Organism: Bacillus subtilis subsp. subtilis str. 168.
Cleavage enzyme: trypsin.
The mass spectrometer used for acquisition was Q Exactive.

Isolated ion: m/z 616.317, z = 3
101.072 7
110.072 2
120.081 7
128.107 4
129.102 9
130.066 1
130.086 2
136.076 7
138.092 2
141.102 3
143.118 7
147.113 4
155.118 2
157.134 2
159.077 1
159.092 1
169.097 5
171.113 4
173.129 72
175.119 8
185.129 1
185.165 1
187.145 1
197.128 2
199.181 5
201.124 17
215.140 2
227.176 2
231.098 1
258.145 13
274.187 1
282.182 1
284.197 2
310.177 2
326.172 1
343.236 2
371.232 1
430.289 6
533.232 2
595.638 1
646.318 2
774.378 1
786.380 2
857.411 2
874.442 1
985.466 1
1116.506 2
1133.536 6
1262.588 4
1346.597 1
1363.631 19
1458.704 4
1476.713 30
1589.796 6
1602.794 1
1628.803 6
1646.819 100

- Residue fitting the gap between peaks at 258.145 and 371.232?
  For a gap of 113.087, the match is leucine or isoleucine (L/I), with residue mass 113.084.

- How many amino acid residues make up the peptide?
  Length: 16 residues.

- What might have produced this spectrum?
  TVGILTEMQAEEDRVR [confident]

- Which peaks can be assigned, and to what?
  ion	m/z
y14	1646.819
a2	173.129
y12	1476.713
y11	1363.631
b2	201.124
b3	258.145
y1	175.119
int. GI-CO	143.118
Imm-Q	101.072
y3	430.289
y13	1589.796
y9	1133.536
y14-H2O	1628.803
int. IL-CO	199.181
y10	1262.588
int. GI	171.113
y12-H2O	1458.704
y7-NH3	857.411
int. LT	215.140
a4	343.236
int. GIL	284.197
int. LT-H2O	197.128
y6-NH3	786.380
int. IL	227.176
y9-NH3	1116.506
int. TE	231.098
y7	874.442
b4	371.232
y11-NH3	1346.597
y2	274.187
int. LT-CO	187.145
y8-NH3	985.466

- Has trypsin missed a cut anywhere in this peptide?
  1, located after R14.